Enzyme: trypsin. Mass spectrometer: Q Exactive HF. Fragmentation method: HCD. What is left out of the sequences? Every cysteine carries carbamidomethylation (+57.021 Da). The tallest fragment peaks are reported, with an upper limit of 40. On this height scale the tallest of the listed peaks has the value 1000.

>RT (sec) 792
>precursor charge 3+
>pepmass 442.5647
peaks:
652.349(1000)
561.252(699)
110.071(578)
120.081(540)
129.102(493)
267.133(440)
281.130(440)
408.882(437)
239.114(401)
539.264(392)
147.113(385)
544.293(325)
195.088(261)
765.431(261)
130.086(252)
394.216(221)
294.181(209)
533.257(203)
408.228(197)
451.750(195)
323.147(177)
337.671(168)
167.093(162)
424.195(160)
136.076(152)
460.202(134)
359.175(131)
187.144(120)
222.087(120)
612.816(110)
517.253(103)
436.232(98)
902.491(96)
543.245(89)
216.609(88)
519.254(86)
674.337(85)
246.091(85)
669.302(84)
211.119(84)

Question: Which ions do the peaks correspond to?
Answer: 147.113 = y1, 294.181 = y2, 408.228 = y3, 539.264 = y4, 652.349 = y5, 765.431 = y6, 902.491 = y7, 451.750 = y7^2, 544.293 = y9^2, 612.816 = y10^2, 408.882 = y10^3, 239.114 = b2, 424.195 = b4, 561.252 = b5, 281.130 = b5^2, 674.337 = b6, 337.671 = b6^2, 394.216 = b7^2, 129.102 = y1-H2O, 130.086 = y1-NH3, 543.245 = b5-H2O, 211.119 = a2, 533.257 = a5, 167.093 = HG-CO internal, 195.088 = HG internal, 246.091 = MN internal, 323.147 = HGQ internal, 359.175 = LMN internal, 436.232 = GQHI internal, 460.202 = HGQH internal, 110.071 = immonium H, 120.081 = immonium F

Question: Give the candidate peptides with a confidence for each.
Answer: THGQHILMNFK 99%